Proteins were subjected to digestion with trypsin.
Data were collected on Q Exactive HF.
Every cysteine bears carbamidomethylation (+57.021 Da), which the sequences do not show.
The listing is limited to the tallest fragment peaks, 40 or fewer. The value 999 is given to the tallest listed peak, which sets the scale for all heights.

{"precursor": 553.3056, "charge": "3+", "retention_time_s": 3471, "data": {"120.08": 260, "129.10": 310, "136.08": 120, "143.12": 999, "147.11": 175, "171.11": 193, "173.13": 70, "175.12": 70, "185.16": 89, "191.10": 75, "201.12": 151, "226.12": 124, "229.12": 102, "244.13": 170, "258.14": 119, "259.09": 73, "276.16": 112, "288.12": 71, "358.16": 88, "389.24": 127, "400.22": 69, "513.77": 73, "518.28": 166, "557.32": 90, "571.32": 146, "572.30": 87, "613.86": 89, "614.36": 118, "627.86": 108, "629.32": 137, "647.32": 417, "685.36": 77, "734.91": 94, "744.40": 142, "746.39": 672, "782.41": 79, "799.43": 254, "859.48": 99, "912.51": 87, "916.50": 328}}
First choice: AVILESEGIELITDR
Assignment confidence: probable, 90%
Other candidates: none
Calculated monoisotopic mass: 1656.8934 Da
Precursor mass error: +0.9 ppm
Backbone bonds with an ion: 5 of 14
Identified fragments:
mz,ion
175.12,y1
746.39,y6
859.48,y7
916.50,y8
744.40,y13²⁺
171.11,b2
799.43,b8
912.51,b9
244.13,y4-NH3²⁺
143.12,a2